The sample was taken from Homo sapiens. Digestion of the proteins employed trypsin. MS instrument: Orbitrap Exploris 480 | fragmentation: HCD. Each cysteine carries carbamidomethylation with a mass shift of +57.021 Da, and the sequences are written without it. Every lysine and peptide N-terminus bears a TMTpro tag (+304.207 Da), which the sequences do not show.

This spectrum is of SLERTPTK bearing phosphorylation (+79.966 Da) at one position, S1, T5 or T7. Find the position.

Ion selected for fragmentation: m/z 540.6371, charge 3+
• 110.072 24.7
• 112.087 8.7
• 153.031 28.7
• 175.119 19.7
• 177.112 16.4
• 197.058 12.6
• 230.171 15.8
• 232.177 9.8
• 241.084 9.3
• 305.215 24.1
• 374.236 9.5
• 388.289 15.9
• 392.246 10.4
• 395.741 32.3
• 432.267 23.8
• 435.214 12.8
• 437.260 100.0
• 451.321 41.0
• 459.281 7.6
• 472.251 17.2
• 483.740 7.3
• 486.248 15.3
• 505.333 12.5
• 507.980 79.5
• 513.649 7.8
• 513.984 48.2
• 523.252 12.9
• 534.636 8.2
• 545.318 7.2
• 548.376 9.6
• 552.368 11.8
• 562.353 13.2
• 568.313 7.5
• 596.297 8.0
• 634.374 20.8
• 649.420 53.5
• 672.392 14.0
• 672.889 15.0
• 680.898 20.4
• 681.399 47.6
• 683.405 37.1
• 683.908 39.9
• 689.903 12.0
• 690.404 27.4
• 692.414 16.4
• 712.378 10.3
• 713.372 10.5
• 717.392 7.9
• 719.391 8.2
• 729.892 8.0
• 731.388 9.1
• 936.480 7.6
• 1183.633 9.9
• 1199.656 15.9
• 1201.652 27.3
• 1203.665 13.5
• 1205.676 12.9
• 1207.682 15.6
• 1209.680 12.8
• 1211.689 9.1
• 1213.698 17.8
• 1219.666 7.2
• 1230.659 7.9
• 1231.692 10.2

The answer is T5, corresponding to SLERT(+79.97)PTK. Localization to T5 is in line with b5^2 at 486.248, y2 at 552.368 and y3 at 649.420; localization to T7 is not. Looking at b4^2 at 395.741, b2 at 505.333 and b3 at 634.374, the match is with T5, not with S1.

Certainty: firm, 99%
Labelled peaks: 451.321 (y1), 552.368 (y2), 649.420 (y3), 392.246 (b1), 505.333 (b2), 634.374 (b3), 395.741 (b4^2), 486.248 (b5^2), 437.260 (b5-H3PO4^2), 507.980 (parent-H3PO4^3), 534.636 (parent-H2O^3), 112.087 (imm. R-NH3), 305.215 (tag ion)